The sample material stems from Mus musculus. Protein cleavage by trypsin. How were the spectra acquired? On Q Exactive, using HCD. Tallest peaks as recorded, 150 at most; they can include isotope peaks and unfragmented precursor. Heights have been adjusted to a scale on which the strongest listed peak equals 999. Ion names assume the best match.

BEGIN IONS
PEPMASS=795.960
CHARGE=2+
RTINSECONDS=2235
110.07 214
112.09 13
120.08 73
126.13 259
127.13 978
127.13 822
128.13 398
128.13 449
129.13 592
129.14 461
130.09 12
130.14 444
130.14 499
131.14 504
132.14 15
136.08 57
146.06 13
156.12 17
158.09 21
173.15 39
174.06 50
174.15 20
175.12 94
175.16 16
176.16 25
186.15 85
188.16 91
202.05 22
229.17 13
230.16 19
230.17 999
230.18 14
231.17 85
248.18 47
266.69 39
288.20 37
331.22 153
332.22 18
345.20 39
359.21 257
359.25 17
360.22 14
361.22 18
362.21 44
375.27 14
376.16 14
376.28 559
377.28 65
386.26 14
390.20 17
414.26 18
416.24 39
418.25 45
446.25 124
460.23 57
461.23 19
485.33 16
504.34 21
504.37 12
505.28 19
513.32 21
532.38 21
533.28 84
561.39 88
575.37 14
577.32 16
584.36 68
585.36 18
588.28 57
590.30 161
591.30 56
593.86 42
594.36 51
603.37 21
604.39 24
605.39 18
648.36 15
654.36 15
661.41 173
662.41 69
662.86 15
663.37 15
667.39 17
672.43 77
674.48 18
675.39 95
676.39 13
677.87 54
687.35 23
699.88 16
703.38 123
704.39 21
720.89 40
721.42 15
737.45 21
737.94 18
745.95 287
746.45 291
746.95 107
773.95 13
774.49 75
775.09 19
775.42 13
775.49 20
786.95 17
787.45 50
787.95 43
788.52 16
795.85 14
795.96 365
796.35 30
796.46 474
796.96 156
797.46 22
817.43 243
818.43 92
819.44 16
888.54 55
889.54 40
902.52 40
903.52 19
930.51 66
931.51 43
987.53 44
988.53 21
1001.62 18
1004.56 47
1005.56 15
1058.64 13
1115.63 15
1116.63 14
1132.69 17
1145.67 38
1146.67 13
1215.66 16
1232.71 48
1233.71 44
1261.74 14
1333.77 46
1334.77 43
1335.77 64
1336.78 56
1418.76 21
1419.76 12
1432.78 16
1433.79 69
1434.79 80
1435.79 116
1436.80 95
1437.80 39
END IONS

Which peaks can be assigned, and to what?
376.28 is y1 +K(tmt) | 604.39 is y2 +K(succ) | 661.41 is y3 +G | 774.49 is y4 +L | 888.54 is y5 +N | 1001.62 is y6 +L | 1058.64 is y7 +G | 1145.67 is y8 +S | 1232.71 is y9 +S | 359.21 is b1 +(tmt)-E | 446.25 is b2 +S | 533.28 is b3 +S | 590.30 is b4 +G | 703.38 is b5 +L | 817.43 is b6 +N | 930.51 is b7 +L | 987.53 is b8 +G | 359.25 is y1-NH3 | 331.22 is a1 | 418.25 is a2 | 505.28 is a3 | 675.39 is a5 | 902.52 is a7 | 786.95 is prec-H2O^2 | 787.45 is prec-NH3^2 | 795.96 is prec^2 | 230.17 is tag ion | 126.13 is reporter | 127.13 is reporter | 127.13 is reporter | 128.13 is reporter | 128.13 is reporter | 129.13 is reporter | 129.14 is reporter | 130.14 is reporter | 130.14 is reporter | 131.14 is reporter | 132.14 is reporter iso1 | 231.17 is tag ion iso1 | 332.22 is a1 iso1 | 360.22 is b1 iso1 | 377.28 is y1 iso1 | 591.30 is b4 iso1 | 605.39 is y2 iso1 | 662.41 is y3 iso1 | 676.39 is a5 iso1 | 704.39 is b5 iso1 | 796.46 is prec^2 iso1 | 796.96 is prec^2 iso2 | 797.46 is prec^2 iso3 | 818.43 is b6 iso1 | 819.44 is b6 iso2 | 889.54 is y5 iso1 | 903.52 is a7 iso1 | 931.51 is b7 iso1 | 988.53 is b8 iso1 | 1146.67 is y8 iso1 | 1233.71 is y9 iso1

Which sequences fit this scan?
(tmt)-ESSGLNLGK(succ)K(tmt)
Posterior probability: 90%
Next best: none

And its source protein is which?
Myozenin-1 (Myoz1, Q9JK37), residues 28 to 37.